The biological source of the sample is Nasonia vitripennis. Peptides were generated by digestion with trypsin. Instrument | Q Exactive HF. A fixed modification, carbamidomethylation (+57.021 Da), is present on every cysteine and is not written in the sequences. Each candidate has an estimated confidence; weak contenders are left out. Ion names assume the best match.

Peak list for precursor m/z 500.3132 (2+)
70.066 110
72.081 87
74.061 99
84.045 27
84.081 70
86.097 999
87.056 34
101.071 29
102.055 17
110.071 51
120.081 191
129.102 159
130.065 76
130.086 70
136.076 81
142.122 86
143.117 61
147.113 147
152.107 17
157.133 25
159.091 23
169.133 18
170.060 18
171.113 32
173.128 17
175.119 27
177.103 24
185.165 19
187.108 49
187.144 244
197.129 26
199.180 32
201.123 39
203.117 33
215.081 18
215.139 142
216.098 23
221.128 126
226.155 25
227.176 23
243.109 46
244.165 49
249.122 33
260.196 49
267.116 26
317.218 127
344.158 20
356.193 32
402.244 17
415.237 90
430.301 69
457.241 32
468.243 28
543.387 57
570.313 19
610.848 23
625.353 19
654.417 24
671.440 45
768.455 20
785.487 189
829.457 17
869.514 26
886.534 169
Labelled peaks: 147.113: y1 +K; 260.196: y2 +L; 317.218: y3 +G; 430.301: y4 +L; 543.387: y5 +L; 671.440: y6 +Q; 785.487: y7 +N; 886.534: y8 +T; 215.139: b2 +IT; 457.241: b4 +NQ; 129.102: y1-H2O; 130.086: y1-NH3; 654.417: y6-NH3; 768.455: y7-NH3; 869.514: y8-NH3; 197.129: b2-H2O; 187.144: a2; 143.117: internal-LG-CO; 171.113: internal-LG; 199.180: internal-LL-CO; 216.098: internal-TN; 227.176: internal-LL; 243.109: internal-NQ; 344.158: internal-TNQ; 356.193: internal-NQL; 74.061: imm(T); 84.045: imm(Q-NH3); 84.081: imm(K-NH3); 86.097: imm(L/I); 87.056: imm(N); 101.071: imm(Q)
Peptide call: ITNQLLGLK
Confidence in the match: very high, 99%
Calculated mass: 998.6124 Da | Precursor mass error: -0.6 ppm | Share of listed intensity explained: 68% | Bonds covered: 8 of 8 | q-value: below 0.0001 | Protein's organism: Nasonia vitripennis | Measured neutral mass: 998.612 Da